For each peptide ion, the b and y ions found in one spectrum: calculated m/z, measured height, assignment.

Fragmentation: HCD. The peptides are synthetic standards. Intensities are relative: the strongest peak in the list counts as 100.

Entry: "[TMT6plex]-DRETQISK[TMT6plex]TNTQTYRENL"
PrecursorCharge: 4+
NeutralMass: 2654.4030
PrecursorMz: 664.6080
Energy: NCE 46
x: [132.102,246.145,251.153,315.674,345.197,366.198,430.227,472.945,486.769,501.298,506.628,530.285,531.289,544.642,578.325,621.011,654.693,694.352,731.389,795.400,798.931,816.459,859.447,923.458,972.531,1024.506,1059.563,1138.549,1239.596]
relInt: [19,12,92,22,100,18,77,18,36,16,30,36,28,64,45,53,18,64,39,85,18,32,43,58,26,53,36,36,32]
ion: ["y1+","y2+","b2++","b3++","b1+","b4++","b5++","b8+++","b6++","b2+","b9+++","b7++","y4+","b10+++","b11+++","b12+++","b13+++","y5+","b4+","y6+","y11++","b10++","b5+","y7+","b6+","y8+","b7+","y9+","y10+"]

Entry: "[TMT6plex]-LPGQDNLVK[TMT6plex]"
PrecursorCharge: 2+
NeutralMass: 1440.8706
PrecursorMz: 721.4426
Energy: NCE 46
x: [343.254,376.276,440.307,475.344,497.328,588.428,625.387,702.471,740.414,817.498,854.457,967.541,1002.578,1099.631]
relInt: [91,100,5,59,7,18,5,22,17,7,13,3,5,9]
ion: ["b1+","y1+","b2+","y2+","b3+","y3+","b4+","y4+","b5+","y5+","b6+","b7+","y7+","y8+"]

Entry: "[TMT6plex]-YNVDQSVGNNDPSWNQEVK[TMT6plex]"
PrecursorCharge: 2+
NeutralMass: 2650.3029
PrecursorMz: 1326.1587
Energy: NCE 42
x: [376.276,393.234,475.344,507.276,604.387,606.345,721.372,723.365,732.445,846.488,849.430,936.462,1032.568,1035.531,1092.552,1119.600,1206.595,1216.652,1435.665]
relInt: [78,60,42,87,20,25,100,2,12,14,30,25,5,6,4,3,3,15,3]
ion: ["y1+","b1+","y2+","b2+","y3+","b3+","b4+","y10++","y4+","y5+","b5+","b6+","y6+","b7+","b8+","y7+","b9+","y8+","b11+"]

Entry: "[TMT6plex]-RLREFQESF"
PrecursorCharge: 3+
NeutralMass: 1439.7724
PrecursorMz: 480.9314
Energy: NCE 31
x: [166.086,253.118,328.232,392.753,466.287,530.317,594.838,638.354]
relInt: [83,34,12,10,29,46,100,49]
ion: ["y1+","y2+","b3++","b4++","b5++","b6++","b7++","b8++"]

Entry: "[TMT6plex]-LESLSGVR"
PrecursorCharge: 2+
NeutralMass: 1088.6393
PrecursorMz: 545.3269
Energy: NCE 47
x: [175.119,274.187,331.209,343.254,374.203,418.241,472.297,531.325,559.329,618.357,672.413,747.400,759.445,816.466]
relInt: [100,5,10,29,1,10,43,17,60,20,17,9,14,14]
ion: ["y1+","y2+","y3+","b1+","y7++","y4+","b2+","y5+","b3+","y6+","b4+","y7+","b5+","b6+"]

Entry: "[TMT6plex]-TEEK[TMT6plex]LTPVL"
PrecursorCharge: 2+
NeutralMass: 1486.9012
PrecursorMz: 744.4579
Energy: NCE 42
x: [132.102,231.170,328.223,331.218,429.271,460.260,473.784,530.326,580.850,589.303,629.376,678.911,899.613,946.561,1059.645,1157.698,1160.693]
relInt: [1,29,25,35,4,45,92,89,100,62,11,10,4,22,11,3,4]
ion: ["y1+","y2+","y3+","b1+","y4+","b2+","b4++","b5++","b6++","b3+","b7++","b8++","y6+","b4+","b5+","y8+","b6+"]

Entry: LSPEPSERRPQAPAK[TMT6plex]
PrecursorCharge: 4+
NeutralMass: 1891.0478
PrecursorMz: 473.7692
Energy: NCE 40
x: [201.123,272.686,376.276,384.910,447.313,489.286,498.811,532.300,544.366,564.651,576.862,593.662,615.403,733.425,797.947,840.514]
relInt: [20,12,29,9,17,100,8,20,52,44,4,15,11,14,5,14]
ion: ["b2+","y3++","y1+","y8+++","y2+","y11+++","y7++","y12+++","y3+","y13+++","y8++","y14+++","y4+","y11++","y12++","y6+"]

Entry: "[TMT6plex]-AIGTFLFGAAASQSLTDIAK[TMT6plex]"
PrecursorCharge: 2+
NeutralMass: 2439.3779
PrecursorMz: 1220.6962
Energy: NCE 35
x: [301.207,376.276,414.291,447.313,471.313,560.397,572.361,675.424,719.429,776.472,832.513,889.556,976.588,979.581,985.543,1036.603,1104.646,1107.640,1178.677,1191.678,1249.714,1262.715,1333.752,1336.746,1404.790,1461.811,1464.805,1551.837,1608.879,1664.921,1721.964,1765.969,1869.032,1880.996,1970.080,1994.080]
relInt: [78,80,54,70,29,97,56,32,87,39,100,19,34,61,1,41,15,54,45,41,32,37,38,15,17,57,8,9,40,4,18,4,9,19,3,5]
ion: ["b1+","y1+","b2+","y2+","b3+","y3+","b4+","y4+","b5+","y5+","b6+","y6+","y7+","b7+","y17++","b8+","y8+","b9+","b10+","y9+","b11+","y10+","y11+","b12+","y12+","y13+","b13+","b14+","y14+","b15+","y15+","b16+","y16+","b17+","y17+","b18+"]

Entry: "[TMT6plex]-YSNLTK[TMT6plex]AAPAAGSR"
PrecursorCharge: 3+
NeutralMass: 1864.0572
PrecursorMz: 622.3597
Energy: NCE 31
x: [175.119,390.210,393.234,480.266,529.319,558.299,579.843,583.353,594.308,618.871,629.337,636.385,654.390,693.407,700.374,707.393,736.923,738.435,773.953,802.464,808.440,845.980]
relInt: [29,3,17,5,12,33,11,35,12,37,13,9,100,12,17,6,41,19,21,16,6,48]
ion: ["y1+","y4+","b1+","b2+","y9++","y6+","y10++","b6++","b3+","b7++","y7+","y11++","b8++","y12++","y8+","b4+","y13++","b10++","b11++","b12++","b5+","b13++"]

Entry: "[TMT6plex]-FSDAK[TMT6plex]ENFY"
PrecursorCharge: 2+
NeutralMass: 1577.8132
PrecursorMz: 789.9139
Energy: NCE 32
x: [182.081,329.150,377.239,464.271,504.300,568.821,579.298,625.843,650.335,699.377,929.493,1000.530,1007.593,1115.557,1136.635,1202.589,1250.678]
relInt: [1,3,27,10,17,43,100,86,12,62,12,63,3,8,2,32,2]
ion: ["y1+","y2+","b1+","b2+","b5++","b6++","b3+","b7++","b4+","b8++","y5+","y6+","b5+","y7+","b6+","y8+","b7+"]

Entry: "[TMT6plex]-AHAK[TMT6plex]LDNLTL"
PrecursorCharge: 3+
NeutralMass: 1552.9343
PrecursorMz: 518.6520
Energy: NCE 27
x: [132.102,233.150,301.207,346.234,433.784,438.266,460.277,490.326,547.840,604.861,661.403,711.927]
relInt: [11,44,2,1,12,4,21,11,30,76,100,26]
ion: ["y1+","y2+","b1+","y3+","b4++","b2+","y4+","b5++","b6++","b7++","b8++","b9++"]

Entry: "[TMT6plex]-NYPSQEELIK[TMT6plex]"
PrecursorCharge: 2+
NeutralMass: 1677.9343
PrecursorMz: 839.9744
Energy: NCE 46
x: [344.213,376.276,489.360,507.276,602.444,604.329,691.361,731.486,819.420,860.529,948.462,1077.505]
relInt: [100,33,12,25,6,3,5,3,4,2,4,3]
ion: ["b1+","y1+","y2+","b2+","y3+","b3+","b4+","y4+","b5+","y5+","b6+","b7+"]

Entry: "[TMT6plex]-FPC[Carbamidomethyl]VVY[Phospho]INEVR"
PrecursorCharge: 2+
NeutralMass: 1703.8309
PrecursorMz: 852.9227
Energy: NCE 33
x: [175.119,274.187,377.239,403.230,517.273,616.281,630.357,634.322,664.807,733.390,832.459,873.387,972.455,1071.523,1075.489,1188.573,1302.615,1328.607,1431.658,1530.727]
relInt: [27,35,100,4,5,2,4,6,15,10,16,7,12,8,9,4,5,65,9,5]
ion: ["y1+","y2+","b1+","y3+","y4+","y9++","y5+","b3+","y10++","b4+","b5+","y6+","y7+","y8+","b6+","b7+","b8+","y10+","b9+","b10+"]

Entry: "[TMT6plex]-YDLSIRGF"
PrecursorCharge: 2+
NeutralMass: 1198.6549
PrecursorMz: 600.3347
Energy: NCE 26
x: [166.086,223.108,379.209,393.234,489.285,508.260,517.795,579.325,621.345,692.409,708.377,807.436,821.461]
relInt: [5,12,3,10,69,94,13,8,12,100,35,16,25]
ion: ["y1+","y2+","y3+","b1+","b6++","b2+","b7++","y5+","b3+","y6+","b4+","y7+","b5+"]